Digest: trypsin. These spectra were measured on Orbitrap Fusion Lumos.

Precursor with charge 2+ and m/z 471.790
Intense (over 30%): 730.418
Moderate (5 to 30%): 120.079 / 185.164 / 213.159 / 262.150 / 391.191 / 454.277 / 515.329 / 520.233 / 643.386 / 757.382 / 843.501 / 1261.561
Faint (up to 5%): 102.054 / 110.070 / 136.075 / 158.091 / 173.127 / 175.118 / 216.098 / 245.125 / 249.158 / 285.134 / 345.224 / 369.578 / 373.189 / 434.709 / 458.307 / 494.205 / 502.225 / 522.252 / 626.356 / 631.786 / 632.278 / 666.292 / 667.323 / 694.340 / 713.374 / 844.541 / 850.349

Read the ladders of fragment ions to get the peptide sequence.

Precursor at m/z 471.790 and 2+, hence neutral mass 941.565 Da.

y-ion ladder, read starting at the C-terminus, from H2O plus a proton (19.018):
y1 175.118: +156.100 = R
y3 345.224: +170.106 = a gap that may be A + V, or G + L/I (this step gives no order)
y4 458.307: +113.083 = L/I
y5 515.329: +57.022 = G
y6 643.386: +128.057 = Q
y7 730.418: +87.032 = S
y8 843.501: +113.083 = L/I
Subtracting the last y ion from MH+: 99.07 = V

Result: VLSQGL(170.106 Da)R, incomplete where a mass is shown. L = Leu or Ile.

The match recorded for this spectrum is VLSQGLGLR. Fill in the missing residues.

GL weighs 170.106, for the gap of 170.106.
Whole peptide: calculated 941.566 Da, measured 941.565.

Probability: 99%
Labelled peaks:
- y1-NH3+, 158.091
- y1+, 175.118
- a2+, 185.164
- b2+, 213.159
- int SQ, 216.098
- y3+, 345.224
- y4+, 458.307
- y5+, 515.329
- y6-NH3+, 626.356
- y6+, 643.386
- y7+, 730.418
- y8+, 843.501